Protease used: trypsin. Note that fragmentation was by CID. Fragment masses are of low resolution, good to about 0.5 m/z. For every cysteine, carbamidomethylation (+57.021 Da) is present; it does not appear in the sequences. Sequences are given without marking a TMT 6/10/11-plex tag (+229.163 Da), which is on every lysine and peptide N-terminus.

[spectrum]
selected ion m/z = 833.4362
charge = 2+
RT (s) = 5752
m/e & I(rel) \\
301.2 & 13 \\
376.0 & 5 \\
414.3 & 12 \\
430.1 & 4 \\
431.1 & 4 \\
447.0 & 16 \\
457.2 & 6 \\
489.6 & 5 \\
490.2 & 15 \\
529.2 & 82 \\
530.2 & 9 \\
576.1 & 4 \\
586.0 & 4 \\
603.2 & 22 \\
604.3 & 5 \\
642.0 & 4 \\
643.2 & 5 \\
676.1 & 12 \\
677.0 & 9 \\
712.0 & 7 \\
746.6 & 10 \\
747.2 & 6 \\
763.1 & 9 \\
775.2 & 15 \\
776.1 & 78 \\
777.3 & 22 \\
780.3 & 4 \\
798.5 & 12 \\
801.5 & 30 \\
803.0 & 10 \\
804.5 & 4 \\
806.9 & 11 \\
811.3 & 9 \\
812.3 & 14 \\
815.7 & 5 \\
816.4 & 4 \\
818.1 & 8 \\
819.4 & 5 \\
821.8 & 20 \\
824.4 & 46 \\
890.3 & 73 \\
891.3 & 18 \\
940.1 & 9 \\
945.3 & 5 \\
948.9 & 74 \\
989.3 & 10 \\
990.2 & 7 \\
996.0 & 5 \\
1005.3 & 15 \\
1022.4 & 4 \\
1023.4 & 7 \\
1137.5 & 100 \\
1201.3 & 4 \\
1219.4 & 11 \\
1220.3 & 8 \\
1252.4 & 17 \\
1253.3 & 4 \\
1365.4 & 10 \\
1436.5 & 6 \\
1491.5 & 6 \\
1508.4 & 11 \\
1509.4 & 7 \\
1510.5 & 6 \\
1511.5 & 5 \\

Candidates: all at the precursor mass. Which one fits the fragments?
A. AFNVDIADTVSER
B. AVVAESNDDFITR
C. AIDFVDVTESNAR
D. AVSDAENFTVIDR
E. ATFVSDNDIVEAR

Choose C, AIDFVDVTESNAR. Matched b and y ion counts: 8 for A, 3 for B, 16 for C, 5 for D and 4 for E.

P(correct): 99%
Peak assignments:
301.2	b1
414.3	b2
430.1	y4-NH3
447.0	y4
529.2	b3
530.2	b3 isotope
576.1	y5
676.1	b4
747.2	a5
775.2	b5
776.1	y7
777.3	y7 isotope
824.4	precursor-H2O^2
890.3	b6
989.3	b7
990.2	b7 isotope
1137.5	y10
1201.3	b9-H2O
1219.4	b9
1220.3	b9 isotope
1252.4	y11
1253.3	y11 isotope
1365.4	y12
1491.5	b12